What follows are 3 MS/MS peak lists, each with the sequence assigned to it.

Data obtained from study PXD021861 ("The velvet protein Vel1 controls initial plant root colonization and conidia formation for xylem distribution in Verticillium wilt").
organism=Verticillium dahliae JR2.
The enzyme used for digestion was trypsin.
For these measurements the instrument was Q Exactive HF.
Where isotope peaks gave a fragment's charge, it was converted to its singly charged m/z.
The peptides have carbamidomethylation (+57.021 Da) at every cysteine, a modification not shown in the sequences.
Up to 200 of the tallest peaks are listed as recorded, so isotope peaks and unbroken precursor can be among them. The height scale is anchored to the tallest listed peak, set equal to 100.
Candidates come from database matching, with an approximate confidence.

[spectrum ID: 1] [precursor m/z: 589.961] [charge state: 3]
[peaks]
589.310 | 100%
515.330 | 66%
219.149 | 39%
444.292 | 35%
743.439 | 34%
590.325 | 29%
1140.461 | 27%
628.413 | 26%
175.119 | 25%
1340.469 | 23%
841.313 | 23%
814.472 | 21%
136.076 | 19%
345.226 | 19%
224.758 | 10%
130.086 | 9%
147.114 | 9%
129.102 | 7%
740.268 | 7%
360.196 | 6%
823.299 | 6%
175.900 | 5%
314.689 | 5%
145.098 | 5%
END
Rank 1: SGETEDVTIADIAVGLR + a sodium ion in place of a proton (+21.982 Da) (site open) (prob. 90%)
Fragment matches:
* 515.330 = y5+
* 444.292 = y4+
* 743.439 = y7+
* 1140.461 = b11+
* 628.413 = y6+
* 175.119 = y1+
* 841.313 = b8+
* 814.472 = y8+
* 345.226 = y3+
* 740.268 = b7+
* 823.299 = b8-H2O+

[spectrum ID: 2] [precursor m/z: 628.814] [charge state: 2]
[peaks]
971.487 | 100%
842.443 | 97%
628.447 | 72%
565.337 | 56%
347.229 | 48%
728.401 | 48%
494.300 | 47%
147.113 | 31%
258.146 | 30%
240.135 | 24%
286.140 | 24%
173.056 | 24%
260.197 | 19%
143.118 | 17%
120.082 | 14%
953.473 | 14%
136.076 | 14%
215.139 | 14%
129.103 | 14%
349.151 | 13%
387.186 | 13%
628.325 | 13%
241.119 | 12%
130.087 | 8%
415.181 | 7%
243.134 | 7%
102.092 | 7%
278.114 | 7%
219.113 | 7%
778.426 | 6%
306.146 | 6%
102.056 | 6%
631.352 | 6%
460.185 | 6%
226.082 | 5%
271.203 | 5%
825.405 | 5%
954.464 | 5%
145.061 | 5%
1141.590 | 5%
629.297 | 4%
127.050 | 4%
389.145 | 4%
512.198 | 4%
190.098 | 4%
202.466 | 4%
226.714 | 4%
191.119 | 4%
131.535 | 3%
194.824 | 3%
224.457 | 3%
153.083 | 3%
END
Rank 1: N[Deamidated]GLENYAFSLK (prob. 99%)
Mods: deamidation on N1
Matched intensity: 76%
Cleavages seen: 10 of 10
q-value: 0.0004
Stretches of unproven order: none
Fragment matches:
* 971.487 = y8+
* 842.443 = y7+
* 565.337 = y5+
* 347.229 = y3+
* 728.401 = y6+
* 494.300 = y4+
* 147.113 = y1+
* 258.146 = a3+
* 286.140 = b3+
* 173.056 = b2+
* 260.197 = y2+
* 120.082 = F immonium
* 953.473 = y8-H2O+
* 136.076 = Y immonium
* 215.139 = LE-CO internal
* 129.103 = y1-H2O+
* 349.151 = NYA internal
* 387.186 = a4+
* 130.087 = y1-NH3+
* 415.181 = b4+
* 243.134 = LE internal
* 278.114 = NY internal
* 219.113 = AF internal
* 306.146 = AFS internal
* 102.056 = E immonium
* 954.464 = y8-NH3+
* 145.061 = a2+
* 1141.590 = y10+
* 512.198 = b5-NH3+
* 191.119 = AF-CO internal

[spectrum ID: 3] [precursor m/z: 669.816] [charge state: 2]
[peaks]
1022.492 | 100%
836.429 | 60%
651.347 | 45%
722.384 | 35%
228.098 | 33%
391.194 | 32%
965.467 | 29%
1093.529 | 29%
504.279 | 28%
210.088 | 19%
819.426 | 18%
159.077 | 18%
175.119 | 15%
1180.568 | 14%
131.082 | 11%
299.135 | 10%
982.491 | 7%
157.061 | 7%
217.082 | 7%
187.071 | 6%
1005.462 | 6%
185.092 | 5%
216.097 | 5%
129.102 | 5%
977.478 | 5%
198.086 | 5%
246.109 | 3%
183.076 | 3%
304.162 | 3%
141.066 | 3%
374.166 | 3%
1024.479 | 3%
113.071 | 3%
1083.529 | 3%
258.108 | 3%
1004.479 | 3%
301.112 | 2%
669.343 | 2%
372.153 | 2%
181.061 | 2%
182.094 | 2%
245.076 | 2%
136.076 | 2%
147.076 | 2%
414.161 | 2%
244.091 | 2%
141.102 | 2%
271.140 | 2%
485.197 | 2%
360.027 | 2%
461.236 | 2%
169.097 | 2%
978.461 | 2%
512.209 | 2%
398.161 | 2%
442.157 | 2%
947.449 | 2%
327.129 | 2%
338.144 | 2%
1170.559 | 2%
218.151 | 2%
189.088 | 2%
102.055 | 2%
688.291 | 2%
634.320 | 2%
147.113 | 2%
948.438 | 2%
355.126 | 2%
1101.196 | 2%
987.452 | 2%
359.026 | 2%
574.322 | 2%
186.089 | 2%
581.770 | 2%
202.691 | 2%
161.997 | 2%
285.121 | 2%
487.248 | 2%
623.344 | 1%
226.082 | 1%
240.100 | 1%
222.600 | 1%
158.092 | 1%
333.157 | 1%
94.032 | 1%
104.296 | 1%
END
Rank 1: ASSAGENAFISER (prob. 99%)
Mods: none
Matched intensity: 78%
Cleavages seen: 11 of 12
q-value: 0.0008
Cleavage: one end was not made by the enzyme
Stretches of unproven order: A1-S2
Fragment matches:
* 1022.492 = y9+
* 836.429 = y7+
* 651.347 = y5+
* 722.384 = y6+
* 228.098 = b3-H2O+
* 391.194 = y3+
* 965.467 = y8+
* 1093.529 = y10+
* 504.279 = y4+
* 159.077 = b2+
* 175.119 = y1+
* 1180.568 = y11+
* 131.082 = a2+
* 299.135 = b4-H2O+
* 217.082 = SE internal
* 187.071 = GE internal
* 1005.462 = y9-NH3+
* 216.097 = SAG internal
* 198.086 = SAG-H2O internal
* 246.109 = b3+
* 304.162 = y2+
* 141.066 = b2-H2O+
* 374.166 = b5+
* 258.108 = AGE internal
* 1004.479 = y9-H2O+
* 301.112 = GEN internal
* 372.153 = AGEN internal
* 485.197 = b6-H2O+
* 189.088 = SE-CO internal
* 102.055 = E immonium
* 688.291 = b8+
* 634.320 = y5-NH3+
* 948.438 = b10+
* 186.089 = NA internal
* 487.248 = y4-NH3+
* 240.100 = AGE-H2O internal
* 158.092 = y1-NH3+
* 333.157 = NAF internal